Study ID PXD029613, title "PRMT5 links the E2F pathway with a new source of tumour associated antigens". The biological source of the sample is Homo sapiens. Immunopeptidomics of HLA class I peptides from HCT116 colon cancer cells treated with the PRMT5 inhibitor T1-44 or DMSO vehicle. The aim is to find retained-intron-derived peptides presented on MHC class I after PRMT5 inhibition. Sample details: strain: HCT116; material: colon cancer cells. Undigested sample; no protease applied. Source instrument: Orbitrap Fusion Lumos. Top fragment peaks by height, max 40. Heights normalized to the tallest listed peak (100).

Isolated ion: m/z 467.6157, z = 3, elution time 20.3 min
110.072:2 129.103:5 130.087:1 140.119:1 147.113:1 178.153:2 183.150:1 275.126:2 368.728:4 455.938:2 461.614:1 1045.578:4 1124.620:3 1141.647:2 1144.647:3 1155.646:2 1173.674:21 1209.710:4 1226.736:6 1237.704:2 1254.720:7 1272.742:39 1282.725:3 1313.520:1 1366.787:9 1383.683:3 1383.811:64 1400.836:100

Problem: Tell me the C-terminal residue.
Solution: Lysine [K].

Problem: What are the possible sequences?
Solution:
1. KVKSREREQIK	99%

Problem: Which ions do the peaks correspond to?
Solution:
m/z 147.113: y1
m/z 1045.578: y8
m/z 1173.674: y9
m/z 1272.742: y10
m/z 1141.647: b9
m/z 1254.720: b10
m/z 129.103: y1-18
m/z 130.087: y1-17
m/z 1124.620: b9-17
m/z 1237.704: b10-17
m/z 1226.736: a10
m/z 461.614: prec-18^3
m/z 1400.836: prec

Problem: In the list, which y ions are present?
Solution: y1, y8, y9 and y10.

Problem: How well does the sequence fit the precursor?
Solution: Expected m/z 467.6159; deviation -0.5 ppm.